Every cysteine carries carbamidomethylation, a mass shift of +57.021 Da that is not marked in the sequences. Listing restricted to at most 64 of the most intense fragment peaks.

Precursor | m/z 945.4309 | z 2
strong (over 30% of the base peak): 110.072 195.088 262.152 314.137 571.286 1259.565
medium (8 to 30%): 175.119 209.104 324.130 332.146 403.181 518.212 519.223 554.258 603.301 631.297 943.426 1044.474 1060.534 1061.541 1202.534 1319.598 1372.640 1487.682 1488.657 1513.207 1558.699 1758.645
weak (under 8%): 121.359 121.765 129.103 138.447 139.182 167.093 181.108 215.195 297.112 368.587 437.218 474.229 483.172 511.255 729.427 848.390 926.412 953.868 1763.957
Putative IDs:
* GHHADIGGTTPGSMPPDSR (confidence 0.99)
Mods: none | Precursor mass error: -0.7 ppm | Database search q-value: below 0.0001 | Species: Bordetella bronchiseptica | Precursor neutral mass: 1888.847 Da
Peaks accounted for: 262.152 -> y2; 314.137 -> b3-H2O; 110.072 -> imm. H; 571.286 -> y5; 1259.565 -> y13; 195.088 -> b2; 943.426 -> y9; 324.130 -> internal-HAD; 518.212 -> b5; 332.146 -> b3; 1558.699 -> y16; 209.104 -> internal-HA; 1487.682 -> y15; 631.297 -> b6; 554.258 -> y5-NH3; 1372.640 -> y14; 175.119 -> y1; 403.181 -> b4; 1202.534 -> y12; 1319.598 -> b14; 603.301 -> a6; 1044.474 -> b11; 167.093 -> a2; 181.108 -> internal-HA-CO; 926.412 -> y9-NH3; 474.229 -> y4; 848.390 -> y17++

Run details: The sample was prepared from Bordetella bronchiseptica. Proteins were cut into peptides with trypsin. Mass spectrometer used: Q Exactive.